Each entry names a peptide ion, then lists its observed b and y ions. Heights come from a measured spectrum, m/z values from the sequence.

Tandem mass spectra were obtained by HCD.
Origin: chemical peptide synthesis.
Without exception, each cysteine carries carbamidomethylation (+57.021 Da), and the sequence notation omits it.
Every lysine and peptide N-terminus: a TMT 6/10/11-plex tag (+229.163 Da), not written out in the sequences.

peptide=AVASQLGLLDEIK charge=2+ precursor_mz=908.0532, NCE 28
618.402 | 100 (y3+)
376.276 | 91 (y1+)
1016.619 | 78 (y7+)
799.488 | 75 (b6+)
400.276 | 63 (b2+)
1197.704 | 62 (b10+)
471.313 | 56 (b3+)
686.403 | 53 (b5+)
301.207 | 50 (b1+)
1415.831 | 45 (y11+)
846.513 | 44 (y5+)
733.429 | 43 (y4+)
489.360 | 37 (y2+)
969.593 | 37 (b8+)
1129.703 | 33 (y8+)
1344.794 | 31 (y10+)
1439.831 | 30 (b12+)
1082.677 | 28 (b9+)
856.509 | 25 (b7+)
558.345 | 23 (b4+)
1326.747 | 23 (b11+)
959.597 | 16 (y6+)
1257.762 | 13 (y9+)
1514.899 | 13 (y12+)

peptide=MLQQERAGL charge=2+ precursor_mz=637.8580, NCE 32
508.281 | 100 (b6++)
361.211 | 76 (b1+)
914.505 | 76 (y8+)
602.353 | 65 (b3+)
859.455 | 55 (b5+)
416.262 | 53 (y4+)
474.295 | 52 (b2+)
730.412 | 47 (b4+)
801.421 | 39 (y7+)
189.123 | 26 (y2+)
572.311 | 24 (b8++)
673.363 | 22 (y6+)
543.800 | 16 (b7++)
132.102 | 13 (y1+)
260.160 | 12 (y3+)
545.304 | 11 (y5+)

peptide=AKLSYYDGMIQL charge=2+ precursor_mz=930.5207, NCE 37
678.882 | 100 (b8++)
650.371 | 55 (b7++)
744.402 | 35 (b9++)
592.858 | 8 (b6++)
658.465 | 7 (b2+)
800.944 | 7 (b10++)
260.160 | 6 (y2+)
1356.756 | 6 (b8+)
301.207 | 5 (b1+)
771.549 | 5 (b3+)
858.581 | 5 (b4+)
1299.735 | 5 (b7+)
864.973 | 3 (b11++)
1021.645 | 3 (b5+)
1487.797 | 3 (b9+)
132.102 | 2 (y1+)
373.245 | 2 (y3+)
1184.708 | 1 (b6+)

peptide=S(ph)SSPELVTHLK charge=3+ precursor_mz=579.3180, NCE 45
376.276 | 100 (y1+)
489.360 | 92 (y2+)
797.328 | 31 (b5+)
313.713 | 23 (y3++)
626.419 | 22 (y3+)
727.466 | 18 (y4+)
571.233 | 15 (b3+)
397.169 | 9 (b1+)
910.412 | 8 (b6+)
364.237 | 5 (y4++)
826.535 | 3 (y5+)
484.201 | 2 (b2+)

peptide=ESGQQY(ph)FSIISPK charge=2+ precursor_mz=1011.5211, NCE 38
473.328 | 100 (y2+)
560.361 | 56 (y3+)
376.276 | 44 (y1+)
359.213 | 26 (b1+)
631.325 | 20 (b4+)
673.445 | 20 (y4+)
759.383 | 17 (b5+)
446.245 | 13 (b2+)
503.266 | 10 (b3+)
873.561 | 9 (y6+)
1002.413 | 8 (b6+)
1236.514 | 7 (b8+)
1020.629 | 6 (y7+)
1149.482 | 6 (b7+)
1349.598 | 6 (b9+)
1462.682 | 6 (b10+)
786.529 | 5 (y5+)
760.392 | 4 (y10++)
632.333 | 3 (y8++)
1263.659 | 2 (y8+)
1549.714 | 1 (b11+)

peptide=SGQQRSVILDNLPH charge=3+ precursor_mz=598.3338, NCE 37
714.394 | 100 (b11++)
657.372 | 82 (b10++)
253.130 | 58 (y2+)
156.077 | 37 (y1+)
543.317 | 16 (b8++)
770.936 | 14 (b12++)
599.859 | 9 (b9++)
486.775 | 8 (b7++)
1427.780 | 3 (b11+)
317.202 | 2 (b1+)
393.725 | 2 (b5++)
437.241 | 2 (b6++)
502.282 | 2 (b3+)
1313.737 | 2 (b10+)
480.257 | 1 (y4+)
630.341 | 1 (b4+)
1085.626 | 1 (b8+)

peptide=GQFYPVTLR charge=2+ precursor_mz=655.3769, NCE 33
175.119 | 100 (y1+)
725.382 | 95 (b4+)
562.319 | 52 (b3+)
415.250 | 35 (b2+)
585.372 | 30 (y5+)
921.503 | 27 (b6+)
287.192 | 22 (b1+)
1022.551 | 21 (b7+)
748.435 | 20 (y6+)
1023.562 | 20 (y8+)
895.504 | 17 (y7+)
1135.635 | 10 (b8+)
288.203 | 9 (y2+)
389.251 | 8 (y3+)
822.435 | 6 (b5+)
512.285 | 3 (y8++)
488.319 | 2 (y4+)

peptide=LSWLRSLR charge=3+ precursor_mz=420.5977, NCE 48
175.119 | 100 (y1+)
343.254 | 74 (b1+)
430.286 | 71 (b2+)
375.235 | 32 (y3+)
288.203 | 14 (y2+)
616.366 | 8 (b3+)
459.269 | 6 (y7++)
443.279 | 5 (b5++)
266.172 | 3 (y4++)
322.714 | 3 (y5++)
415.753 | 2 (y6++)
729.450 | 2 (b4+)

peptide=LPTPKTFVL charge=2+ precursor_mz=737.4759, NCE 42
343.254 | 100 (b1+)
933.597 | 34 (y6+)
1131.698 | 20 (y8+)
231.170 | 15 (y2+)
541.355 | 15 (b3+)
622.394 | 9 (b7++)
548.860 | 8 (b6++)
498.336 | 7 (b5++)
440.307 | 5 (b2+)
1034.645 | 4 (y7+)
836.544 | 3 (y5+)
671.929 | 2 (b8++)
566.352 | 1 (y8++)